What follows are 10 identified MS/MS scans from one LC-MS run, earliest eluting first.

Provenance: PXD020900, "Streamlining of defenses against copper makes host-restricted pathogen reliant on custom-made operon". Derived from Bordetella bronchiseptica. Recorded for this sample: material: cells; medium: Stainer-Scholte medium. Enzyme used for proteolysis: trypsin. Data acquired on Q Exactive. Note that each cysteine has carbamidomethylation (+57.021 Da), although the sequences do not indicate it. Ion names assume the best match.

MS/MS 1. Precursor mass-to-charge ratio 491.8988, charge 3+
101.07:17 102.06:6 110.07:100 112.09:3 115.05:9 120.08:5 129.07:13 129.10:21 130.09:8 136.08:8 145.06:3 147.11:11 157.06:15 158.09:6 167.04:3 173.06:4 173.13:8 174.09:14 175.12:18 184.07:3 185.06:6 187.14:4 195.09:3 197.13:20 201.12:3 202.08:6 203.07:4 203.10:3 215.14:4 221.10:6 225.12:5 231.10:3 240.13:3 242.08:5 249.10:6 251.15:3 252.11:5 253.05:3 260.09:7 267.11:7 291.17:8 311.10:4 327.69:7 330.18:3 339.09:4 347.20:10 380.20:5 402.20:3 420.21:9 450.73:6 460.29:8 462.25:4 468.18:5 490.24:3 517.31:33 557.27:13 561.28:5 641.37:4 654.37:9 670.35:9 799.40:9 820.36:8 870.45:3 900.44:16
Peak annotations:
110.07: imm. H
129.10: y1-H2O
900.44: y8
174.09: a2
557.27: y5
147.11: y1
670.35: y6
799.40: y7
420.21: y4
130.09: y1-NH3
291.17: y3
260.09: int SDG
202.08: b2
450.73: y8²⁺
185.06: b2-NH3
102.06: imm. E
380.20: int ELH
242.08: int SDG-H2O
402.20: y4-H2O
184.07: b2-H2O
Shortlist:
1. NSDGSLTELHEGSK (confident, 99%)
Chemical formula: C59H96N18O26; Monoisotopic mass: 1472.6743 Da; Bond coverage: 8 of 13; Organism: Bordetella bronchiseptica

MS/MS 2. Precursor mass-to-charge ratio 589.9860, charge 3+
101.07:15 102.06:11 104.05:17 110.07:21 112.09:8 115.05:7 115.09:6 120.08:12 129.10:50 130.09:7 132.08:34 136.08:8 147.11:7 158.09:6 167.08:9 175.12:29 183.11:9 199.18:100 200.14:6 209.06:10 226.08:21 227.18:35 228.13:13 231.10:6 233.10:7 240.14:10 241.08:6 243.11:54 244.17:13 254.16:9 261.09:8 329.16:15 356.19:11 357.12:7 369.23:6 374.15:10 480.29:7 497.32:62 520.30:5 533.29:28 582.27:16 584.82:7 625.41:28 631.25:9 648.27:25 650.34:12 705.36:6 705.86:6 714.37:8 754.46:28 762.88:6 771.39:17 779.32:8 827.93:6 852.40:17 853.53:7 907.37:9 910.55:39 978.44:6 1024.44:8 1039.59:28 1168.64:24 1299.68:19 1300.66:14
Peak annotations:
199.18: a2
497.32: y4
243.11: int NQ
129.10: y1-H2O
910.55: y8
227.18: b2
754.46: y6
1039.59: y9
625.41: y5
1168.64: y10
1299.68: y11
104.05: imm. M
771.39: y13²⁺
101.07: imm. Q
228.13: int LN
244.17: y2
650.34: y11²⁺
356.19: int LNQ
102.06: imm. E
374.15: int NQM
254.16: int PR
261.09: int ME
714.37: y12²⁺
112.09: imm. R-NH3
147.11: y1
584.82: y10²⁺
853.53: y7
480.29: y4-NH3
130.09: y1-NH3
233.10: int ME-CO
705.86: y12-NH3²⁺
827.93: y14²⁺
200.14: int LN-CO
705.36: y12-H2O²⁺
520.30: y9²⁺
Shortlist:
1. ILNQMEEGVEKPRPK (confident, 99%)
Chemical formula: C76H130N22O24S; Monoisotopic mass: 1766.9349 Da; Bond coverage: 13 of 14; Organism: Bordetella bronchiseptica
Likely also present: RGDGFDMQVR (2+), giving y1 175.12, b3 329.16, y4 533.29, b6 648.27, b7 779.32, y7 852.40, b8 907.37

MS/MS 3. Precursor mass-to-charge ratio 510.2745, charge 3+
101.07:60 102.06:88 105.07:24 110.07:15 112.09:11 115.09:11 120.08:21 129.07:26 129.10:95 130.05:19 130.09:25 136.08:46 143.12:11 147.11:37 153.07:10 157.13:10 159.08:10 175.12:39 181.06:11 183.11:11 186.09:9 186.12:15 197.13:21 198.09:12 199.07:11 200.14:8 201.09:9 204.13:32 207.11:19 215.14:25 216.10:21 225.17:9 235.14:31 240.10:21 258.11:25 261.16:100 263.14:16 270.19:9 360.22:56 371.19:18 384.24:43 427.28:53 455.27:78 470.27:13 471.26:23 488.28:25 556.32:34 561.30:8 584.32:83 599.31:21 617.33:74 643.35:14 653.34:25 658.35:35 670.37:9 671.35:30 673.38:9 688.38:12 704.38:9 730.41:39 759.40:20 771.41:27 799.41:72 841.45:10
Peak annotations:
261.16: y3
129.10: y1-H2O
102.06: imm. E
584.32: b5
455.27: b4
617.33: y6
799.41: b7
101.07: imm. Q
360.22: y4
427.28: a4
384.24: b3
730.41: y7
147.11: y1
556.32: a5
204.13: y2
671.35: b6
771.41: a7
258.11: int EQ
488.28: y5
653.34: b6-H2O
130.09: y1-NH3
471.26: y5-NH3
240.10: int EQ-H2O
599.31: y6-H2O
216.10: int SQ
371.19: int QIE
186.12: y2-H2O
643.35: a6
198.09: int SQ-H2O
112.09: imm. R-NH3
841.45: y8-NH3
186.09: int NA
201.09: int AE
270.19: b2
Shortlist:
1. RINAESQIEQVGGK (confident, 99%)
Chemical formula: C63H109N21O23; Monoisotopic mass: 1527.8005 Da; Bond coverage: 12 of 13; Organism: Bordetella bronchiseptica

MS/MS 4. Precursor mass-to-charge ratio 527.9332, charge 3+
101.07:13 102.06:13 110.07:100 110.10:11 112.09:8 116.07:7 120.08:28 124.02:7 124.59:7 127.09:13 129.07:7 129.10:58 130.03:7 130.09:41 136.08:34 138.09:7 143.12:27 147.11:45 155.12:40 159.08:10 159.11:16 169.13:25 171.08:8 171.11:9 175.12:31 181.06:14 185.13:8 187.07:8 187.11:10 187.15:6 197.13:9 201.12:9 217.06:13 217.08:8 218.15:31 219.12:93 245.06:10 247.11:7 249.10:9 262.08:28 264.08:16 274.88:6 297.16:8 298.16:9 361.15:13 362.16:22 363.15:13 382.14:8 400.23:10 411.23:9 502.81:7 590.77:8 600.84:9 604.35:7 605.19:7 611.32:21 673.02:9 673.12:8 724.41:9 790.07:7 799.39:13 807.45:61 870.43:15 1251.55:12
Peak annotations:
110.07: imm. H
129.10: y1-H2O
147.11: y1
130.09: y1-NH3
218.15: y2
102.06: imm. E
1251.55: b11
600.84: y11²⁺
201.12: y2-NH3
382.14: b3
590.77: b10²⁺
112.09: imm. R-NH3
217.08: a2
Shortlist:
1. DEHPRDTSLEALAK (fairly confident, 90%)
Chemical formula: C66H108N20O25; Monoisotopic mass: 1580.7794 Da; Bond coverage: 5 of 13; Organism: Bordetella bronchiseptica

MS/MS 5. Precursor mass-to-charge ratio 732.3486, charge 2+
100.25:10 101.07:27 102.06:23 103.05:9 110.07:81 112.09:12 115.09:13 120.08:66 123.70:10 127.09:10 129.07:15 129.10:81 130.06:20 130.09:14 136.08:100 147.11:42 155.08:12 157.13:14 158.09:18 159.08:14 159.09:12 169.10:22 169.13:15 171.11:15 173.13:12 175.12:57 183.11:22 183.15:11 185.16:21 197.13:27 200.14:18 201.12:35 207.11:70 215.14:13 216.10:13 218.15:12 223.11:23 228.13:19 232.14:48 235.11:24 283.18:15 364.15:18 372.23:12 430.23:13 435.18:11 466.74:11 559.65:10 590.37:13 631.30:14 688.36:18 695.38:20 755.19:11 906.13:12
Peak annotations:
136.08: imm. Y
110.07: imm. H
207.11: a2
120.08: imm. F
175.12: y1
232.14: y2
235.11: b2
102.06: imm. E
364.15: b3
158.09: y1-NH3
171.11: int AV
631.30: y5
112.09: imm. R-NH3
435.18: b4
Shortlist:
1. AYEAVDAIHFDGR (confident, 98%)
Chemical formula: C65H94N18O21; Monoisotopic mass: 1462.6841 Da; Bond coverage: 6 of 12; Organism: Bordetella bronchiseptica

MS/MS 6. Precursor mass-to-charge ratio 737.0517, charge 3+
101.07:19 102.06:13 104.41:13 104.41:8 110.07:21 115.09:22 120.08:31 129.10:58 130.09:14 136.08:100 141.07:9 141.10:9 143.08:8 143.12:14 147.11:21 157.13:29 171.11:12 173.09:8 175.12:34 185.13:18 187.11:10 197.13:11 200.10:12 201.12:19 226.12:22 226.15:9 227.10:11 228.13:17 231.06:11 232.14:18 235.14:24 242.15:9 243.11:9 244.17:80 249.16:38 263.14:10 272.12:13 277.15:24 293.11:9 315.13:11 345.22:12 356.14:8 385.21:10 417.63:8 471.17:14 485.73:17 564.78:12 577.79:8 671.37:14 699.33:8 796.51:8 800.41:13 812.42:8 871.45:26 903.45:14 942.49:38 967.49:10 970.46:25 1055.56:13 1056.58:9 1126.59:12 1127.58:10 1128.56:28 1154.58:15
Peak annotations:
244.17: y2
129.10: y1-H2O
942.49: y9
871.45: y8
970.46: b9
147.11: y1
101.07: imm. Q
485.73: b9²⁺
1154.58: b11
671.37: y6
130.09: y1-NH3
471.17: int PEED
272.12: int AAE
800.41: y7
102.06: imm. E
1055.56: y10
315.13: int QAD
385.21: int LAAE
226.15: y2-H2O
356.14: int PEE
577.79: b11²⁺
Shortlist:
1. KRGGTPEEDLALAAELQADPK (fairly confident, 90%)
Chemical formula: C94H157N27O34; Monoisotopic mass: 2208.1386 Da; Bond coverage: 8 of 20; Organism: Bordetella bronchiseptica

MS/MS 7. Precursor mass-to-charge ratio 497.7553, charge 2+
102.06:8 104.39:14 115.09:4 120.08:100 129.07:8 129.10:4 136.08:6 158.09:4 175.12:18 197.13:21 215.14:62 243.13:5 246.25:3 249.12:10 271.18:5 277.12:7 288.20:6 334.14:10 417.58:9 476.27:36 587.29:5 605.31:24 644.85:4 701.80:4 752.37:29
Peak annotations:
120.08: imm. F
215.14: a2
476.27: y4
752.37: y6
605.31: y5
175.12: y1
334.14: int FEG
249.12: int FE-CO
102.06: a1
277.12: int FE
288.20: y2
587.29: y5-H2O
243.13: b2
271.18: y2-NH3
158.09: y1-NH3
Shortlist:
1. EIFEGMIR (confident, 99%)
Chemical formula: C44H71N11O13S; Monoisotopic mass: 993.4954 Da; Bond coverage: 5 of 7; Organism: Bordetella bronchiseptica

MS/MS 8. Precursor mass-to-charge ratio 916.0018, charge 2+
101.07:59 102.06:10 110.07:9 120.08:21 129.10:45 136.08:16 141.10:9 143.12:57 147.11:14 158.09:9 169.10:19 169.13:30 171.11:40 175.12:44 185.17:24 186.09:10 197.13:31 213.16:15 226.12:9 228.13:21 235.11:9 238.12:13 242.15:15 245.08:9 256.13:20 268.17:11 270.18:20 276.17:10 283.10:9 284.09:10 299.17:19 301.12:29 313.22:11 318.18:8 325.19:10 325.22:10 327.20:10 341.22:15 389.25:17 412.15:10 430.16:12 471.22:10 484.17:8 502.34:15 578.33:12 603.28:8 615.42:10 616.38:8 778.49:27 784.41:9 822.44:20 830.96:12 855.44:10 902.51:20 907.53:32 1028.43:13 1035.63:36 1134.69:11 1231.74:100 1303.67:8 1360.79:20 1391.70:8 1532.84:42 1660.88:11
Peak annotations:
1231.74: y10
101.07: imm. Q
143.12: a2
175.12: y1
1532.84: y13
171.11: b2
1035.63: y8
907.53: y7
197.13: int PV
169.13: int PV-CO
301.12: int QGD
778.49: y6
228.13: int VQ
822.44: y14-NH3²⁺
1360.79: y11
299.17: b3
389.25: y3
136.08: imm. Y
502.34: y4
430.16: int QGDE
830.96: y14²⁺
1134.69: y9
186.09: int QG
615.42: y5
471.22: b5
325.22: int PVK
102.06: imm. E
276.17: y2
245.08: int DE
158.09: y1-NH3
616.38: y10²⁺
Shortlist:
1. AVQGDEPVKEYLLLTR (confident, 99%)
Chemical formula: C82H135N21O26; Monoisotopic mass: 1829.9887 Da; Bond coverage: 13 of 15; Organism: Bordetella bronchiseptica

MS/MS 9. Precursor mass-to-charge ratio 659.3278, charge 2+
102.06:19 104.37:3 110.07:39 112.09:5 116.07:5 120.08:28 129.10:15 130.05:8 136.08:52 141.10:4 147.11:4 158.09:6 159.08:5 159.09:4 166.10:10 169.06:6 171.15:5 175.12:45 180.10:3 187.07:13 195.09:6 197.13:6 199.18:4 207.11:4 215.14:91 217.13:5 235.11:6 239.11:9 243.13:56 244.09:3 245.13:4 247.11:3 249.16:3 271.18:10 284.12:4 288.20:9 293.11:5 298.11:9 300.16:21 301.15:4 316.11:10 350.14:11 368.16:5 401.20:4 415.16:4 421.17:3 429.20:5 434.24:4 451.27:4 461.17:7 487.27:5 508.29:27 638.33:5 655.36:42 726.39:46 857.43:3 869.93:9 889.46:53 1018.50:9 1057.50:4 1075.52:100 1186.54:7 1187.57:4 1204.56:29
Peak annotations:
1075.52: y9
215.14: a2
243.13: b2
889.46: y7
136.08: imm. Y
726.39: y6
175.12: y1
655.36: y5
1204.56: y10
120.08: imm. F
508.29: y4
300.16: b3
102.06: imm. E
187.07: int EG
350.14: int GEY
316.11: int EGE
271.18: y2-NH3
1018.50: y8
298.11: int EGE-H2O
288.20: y2
1186.54: y10-H2O
169.06: int EG-H2O
235.11: int YA
158.09: y1-NH3
159.08: int EG-CO
638.33: y5-NH3
112.09: imm. R-NH3
368.16: int FGY
429.20: b4
293.11: int EY
401.20: a4
207.11: int YA-CO
1057.50: y9-H2O
434.24: y3-NH3
451.27: y3
421.17: int GEYA
Shortlist:
1. IEGEYAFGYLR (confident, 99%)
Chemical formula: C62H88N14O18; Monoisotopic mass: 1316.6401 Da; Bond coverage: 10 of 10; Organism: Bordetella bronchiseptica

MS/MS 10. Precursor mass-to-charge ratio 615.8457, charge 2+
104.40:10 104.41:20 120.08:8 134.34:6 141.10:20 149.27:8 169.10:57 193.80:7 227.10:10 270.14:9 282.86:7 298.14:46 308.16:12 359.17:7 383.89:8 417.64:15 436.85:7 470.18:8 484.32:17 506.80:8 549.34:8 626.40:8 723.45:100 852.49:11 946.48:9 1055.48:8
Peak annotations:
723.45: y7
298.14: int PAE
484.32: y4
308.16: b3
852.49: y8
549.34: int PAAPVL
626.40: y6
Shortlist:
1. [Gln->pyro-Glu]-QVPAEPAAPVLR (fairly confident, 90%)
Chemical formula: C56H91N15O16; Monoisotopic mass: 1229.6768 Da; Bond coverage: 5 of 11; Organism: Bordetella bronchiseptica